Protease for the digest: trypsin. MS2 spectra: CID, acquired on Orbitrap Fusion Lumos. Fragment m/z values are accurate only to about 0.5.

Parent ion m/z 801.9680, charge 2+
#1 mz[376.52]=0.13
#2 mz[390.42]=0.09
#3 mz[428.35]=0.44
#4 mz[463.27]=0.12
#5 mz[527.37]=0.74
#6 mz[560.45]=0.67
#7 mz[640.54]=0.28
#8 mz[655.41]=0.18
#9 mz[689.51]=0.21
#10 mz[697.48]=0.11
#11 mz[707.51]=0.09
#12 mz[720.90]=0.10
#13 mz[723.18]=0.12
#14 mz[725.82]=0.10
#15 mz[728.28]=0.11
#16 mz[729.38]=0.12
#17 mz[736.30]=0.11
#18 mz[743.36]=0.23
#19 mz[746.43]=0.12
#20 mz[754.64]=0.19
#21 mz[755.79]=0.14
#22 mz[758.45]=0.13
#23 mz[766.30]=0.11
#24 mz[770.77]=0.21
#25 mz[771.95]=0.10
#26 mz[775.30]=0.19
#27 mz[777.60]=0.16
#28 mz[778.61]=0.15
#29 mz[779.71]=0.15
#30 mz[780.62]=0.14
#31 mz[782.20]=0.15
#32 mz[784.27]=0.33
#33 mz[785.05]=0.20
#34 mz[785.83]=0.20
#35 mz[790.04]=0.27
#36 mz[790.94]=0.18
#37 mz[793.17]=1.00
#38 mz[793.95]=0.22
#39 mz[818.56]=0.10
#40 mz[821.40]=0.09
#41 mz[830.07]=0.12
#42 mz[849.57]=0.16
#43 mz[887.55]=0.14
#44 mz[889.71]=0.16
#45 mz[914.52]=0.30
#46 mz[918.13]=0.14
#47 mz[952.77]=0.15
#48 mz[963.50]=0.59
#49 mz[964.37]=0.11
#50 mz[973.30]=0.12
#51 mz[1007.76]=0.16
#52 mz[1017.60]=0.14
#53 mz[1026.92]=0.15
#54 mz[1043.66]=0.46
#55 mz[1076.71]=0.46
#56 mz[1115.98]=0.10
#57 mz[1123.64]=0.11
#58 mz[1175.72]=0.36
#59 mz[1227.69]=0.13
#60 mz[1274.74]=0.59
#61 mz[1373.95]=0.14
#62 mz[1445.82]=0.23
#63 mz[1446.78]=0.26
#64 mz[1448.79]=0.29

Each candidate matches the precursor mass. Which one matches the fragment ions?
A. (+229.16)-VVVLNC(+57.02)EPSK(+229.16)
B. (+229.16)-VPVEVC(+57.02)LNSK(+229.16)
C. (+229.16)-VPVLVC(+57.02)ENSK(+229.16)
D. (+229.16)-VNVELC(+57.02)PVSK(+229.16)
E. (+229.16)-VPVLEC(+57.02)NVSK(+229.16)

A, i.e. (+229.16)-VVVLNC(+57.02)EPSK(+229.16). b and y ions matched in the spectrum: 16 for A, 5 for B, 5 for C, 5 for D and 4 for E.

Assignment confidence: high
Interpreted peaks:
ion	m/z
b2+	428.35
y2+	463.27
b3+	527.37
y3+	560.45
b4+	640.54
y4+	689.51
b5+	754.64
parent-H2O++	793.17
y5+	849.57
b6+	914.52
y6+	963.50
y6+ isotope	964.37
b7+	1043.66
y7+	1076.71
b8-NH3+	1123.64
y8+	1175.72
b9+	1227.69
y9+	1274.74